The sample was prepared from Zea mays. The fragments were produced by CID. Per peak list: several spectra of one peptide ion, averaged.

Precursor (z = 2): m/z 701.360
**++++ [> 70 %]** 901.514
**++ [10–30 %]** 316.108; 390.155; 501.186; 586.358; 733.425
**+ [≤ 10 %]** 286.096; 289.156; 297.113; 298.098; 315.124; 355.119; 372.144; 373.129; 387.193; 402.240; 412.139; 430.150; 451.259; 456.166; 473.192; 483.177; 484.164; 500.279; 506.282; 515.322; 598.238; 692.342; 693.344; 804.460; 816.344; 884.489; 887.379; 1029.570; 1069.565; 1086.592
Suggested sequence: DAEGQPAFALINR
Assignment confidence: 0.99
Modified residues: none | Molecular formula: C61H96N18O20 | Calculated mass: 1400.7048 Da | Explained intensity: 91% | Cleavages seen: 9 of 12 | Order taken from the database: D1-E3, N12-R13
Matched peaks:
mz,ion
289.156,y2
402.240,y3
515.322,y4
586.358,y5
733.425,y6
804.460,y7
901.514,y8
451.259,y8^2
1029.570,y9
1086.592,y10
316.108,b3
373.129,b4
501.186,b5
598.238,b6
816.344,b8
887.379,b9
884.489,y8-17
1069.565,y10-17
298.098,b3-18
355.119,b4-18
483.177,b5-18
484.164,b5-17
473.192,a5
692.342,precursor-18^2
297.113,int(EGQ-18)
315.124,int(EGQ)
387.193,int(PAFA)
500.279,int(PAFAL)